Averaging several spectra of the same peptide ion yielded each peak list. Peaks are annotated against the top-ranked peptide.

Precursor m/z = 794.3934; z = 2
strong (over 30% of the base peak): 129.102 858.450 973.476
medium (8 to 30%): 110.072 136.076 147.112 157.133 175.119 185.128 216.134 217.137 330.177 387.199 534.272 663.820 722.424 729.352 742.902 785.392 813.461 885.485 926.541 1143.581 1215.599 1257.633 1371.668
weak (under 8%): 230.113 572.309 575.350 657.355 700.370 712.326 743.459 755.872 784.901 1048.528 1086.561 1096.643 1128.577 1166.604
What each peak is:
mz,ion
175.119,y1+ +R
534.272,y4+ +MVE
858.450,y7+ +PQV
973.476,y8+ +D
1086.561,y9+ +I
1143.581,y10+ +G
216.134,b2+ +SK
330.177,b3+ +N
712.326,b7-H2O+
785.392,parent-H2O++
Ranking:
1) SKNN(deam)GIDPQVMVER (favoured, 75%)
2) SKN(deam)NGIDPQVMVER (outside chance, 20%)
The doubt is over which residue is modified.

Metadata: Material from Escherichia coli was analysed. Dissociation method: HCD.